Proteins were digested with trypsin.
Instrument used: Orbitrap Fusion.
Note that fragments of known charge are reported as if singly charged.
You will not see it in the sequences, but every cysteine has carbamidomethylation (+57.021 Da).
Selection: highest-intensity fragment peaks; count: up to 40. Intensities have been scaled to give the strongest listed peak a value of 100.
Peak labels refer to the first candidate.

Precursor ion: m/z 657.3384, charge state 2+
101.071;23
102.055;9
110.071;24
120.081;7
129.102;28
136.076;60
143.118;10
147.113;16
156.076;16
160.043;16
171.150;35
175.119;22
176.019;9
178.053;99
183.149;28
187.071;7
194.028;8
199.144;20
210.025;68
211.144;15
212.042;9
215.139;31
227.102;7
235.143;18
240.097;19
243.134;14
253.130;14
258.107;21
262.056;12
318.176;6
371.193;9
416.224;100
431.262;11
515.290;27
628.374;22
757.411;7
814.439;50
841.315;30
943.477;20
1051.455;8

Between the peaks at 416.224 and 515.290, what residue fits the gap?
Spacing 99.066 -> valine (V), residue mass 99.068.

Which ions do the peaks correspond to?
101.07 imm. Q | 102.06 imm. E | 175.12 y1 | 215.14 a2 | 243.13 b2 | 371.19 b3 | 416.22 y4 | 515.29 y5 | 628.37 y6 | 757.41 y7 | 814.44 y8 | 943.48 y9

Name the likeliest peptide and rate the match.
  LEQEGEIVPGSR (prob. 99%)

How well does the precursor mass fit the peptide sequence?
theoretical_mz=657.3384; error=0.0 ppm.

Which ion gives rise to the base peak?
It is y4 at m/z 416.224: the last 4 residues (PGSR), charge 1+.